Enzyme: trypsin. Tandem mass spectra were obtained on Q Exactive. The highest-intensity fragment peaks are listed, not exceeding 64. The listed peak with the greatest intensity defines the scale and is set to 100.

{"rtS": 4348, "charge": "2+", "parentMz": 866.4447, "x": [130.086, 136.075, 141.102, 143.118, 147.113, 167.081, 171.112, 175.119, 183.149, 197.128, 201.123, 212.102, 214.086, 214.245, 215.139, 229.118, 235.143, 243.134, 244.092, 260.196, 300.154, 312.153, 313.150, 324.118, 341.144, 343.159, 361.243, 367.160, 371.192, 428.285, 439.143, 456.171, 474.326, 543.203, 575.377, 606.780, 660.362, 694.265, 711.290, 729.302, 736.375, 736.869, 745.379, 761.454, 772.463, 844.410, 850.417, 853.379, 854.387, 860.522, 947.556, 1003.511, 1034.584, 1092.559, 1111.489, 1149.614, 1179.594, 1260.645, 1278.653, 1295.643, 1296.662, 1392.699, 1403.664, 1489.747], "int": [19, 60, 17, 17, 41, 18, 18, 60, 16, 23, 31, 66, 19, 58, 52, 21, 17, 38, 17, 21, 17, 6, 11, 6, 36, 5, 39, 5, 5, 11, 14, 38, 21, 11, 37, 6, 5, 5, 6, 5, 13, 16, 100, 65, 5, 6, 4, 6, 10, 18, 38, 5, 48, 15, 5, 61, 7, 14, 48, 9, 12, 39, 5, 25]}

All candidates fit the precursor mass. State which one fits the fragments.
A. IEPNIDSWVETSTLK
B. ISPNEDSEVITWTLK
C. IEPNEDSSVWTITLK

C
b and y ions with a match: 8 for A, 6 for B and 15 for C.

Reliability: very high, 99%
Fragment annotation: y1-NH3 (130.086), y1 (147.113), int. PN (212.102), a2 (215.139), b2 (243.134), int. NE (244.092), y2 (260.196), int. EPN (341.144), y3 (361.243), int. PNED (456.171), y4 (474.326), int. PNEDS (543.203), y5 (575.377), y13-H2O++ (736.375), y13-NH3++ (736.869), y13++ (745.379), y6 (761.454), y7 (860.522), y8 (947.556), y9 (1034.584), y10 (1149.614), y11-H2O (1260.645), y11 (1278.653), y12 (1392.699), y13 (1489.747)